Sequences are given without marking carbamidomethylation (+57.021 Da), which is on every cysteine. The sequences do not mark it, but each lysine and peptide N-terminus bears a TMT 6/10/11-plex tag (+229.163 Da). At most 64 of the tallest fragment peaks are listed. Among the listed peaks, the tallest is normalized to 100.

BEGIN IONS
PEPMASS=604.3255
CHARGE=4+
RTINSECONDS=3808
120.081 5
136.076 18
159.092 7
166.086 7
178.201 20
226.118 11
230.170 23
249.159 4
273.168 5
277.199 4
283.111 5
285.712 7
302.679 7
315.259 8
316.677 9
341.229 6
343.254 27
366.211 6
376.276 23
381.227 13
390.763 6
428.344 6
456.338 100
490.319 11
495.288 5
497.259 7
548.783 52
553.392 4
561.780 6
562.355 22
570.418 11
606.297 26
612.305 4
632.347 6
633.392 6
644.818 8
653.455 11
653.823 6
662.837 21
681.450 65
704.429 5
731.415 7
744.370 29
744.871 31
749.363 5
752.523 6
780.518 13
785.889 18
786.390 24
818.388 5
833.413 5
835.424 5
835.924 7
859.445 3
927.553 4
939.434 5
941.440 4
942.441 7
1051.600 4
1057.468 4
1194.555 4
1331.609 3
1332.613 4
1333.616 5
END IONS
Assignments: 376.276 y1, 490.319 y2, 381.227 y4^2, 548.783 y7^2, 606.297 y8^2, 662.837 y9^2, 744.370 y10^2, 343.254 b1, 456.338 b2, 553.392 b3, 681.450 b4, 780.518 b5, 927.553 b6, 859.445 y5-17, 1194.555 y8-17, 315.259 a1, 428.344 a2, 653.455 a4, 752.523 a5, 226.118 int. PQ, 136.076 immonium Y, 230.170 tag ion, 744.871 y10^2 13C
Ranking:
* LLPQVM[+15.9949]YLDGYDRDNK (confidence 99%)
Calculated monoisotopic mass: 2413.2717 Da; Matched intensity: 63%; Bonds covered: 12 of 15; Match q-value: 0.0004; Source protein: Acidic leucine-rich nuclear phosphoprotein 32 family member A (Anp32a, O35381); Observed mass: 2413.273 Da; Stretches of unproven order: G10-D12, R13-D14
Looks chimeric with: HQHVFDETTLNNFM[+15.9949]GLGQAAWK/5 at m/z 604.51, with 495.288 b2, 562.355 y2, 632.347 b3, 633.392 y3, 704.429 y4, 731.415 b4

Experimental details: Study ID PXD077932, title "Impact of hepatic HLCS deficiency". The material is from Mus musculus. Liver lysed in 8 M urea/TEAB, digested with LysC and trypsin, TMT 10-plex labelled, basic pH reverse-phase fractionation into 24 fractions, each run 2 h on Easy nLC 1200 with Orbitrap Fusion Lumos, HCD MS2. Recorded for this sample: run type: fraction series; material: liver; genotype: Hlcs floxed; time: 24 h fasted; tmt mix: eGFP-injected control and iCre-injected Hlcs liver knockout; fraction: 9. Peptides were produced with trypsin as the protease. These are HCD spectra acquired on Orbitrap Fusion Lumos.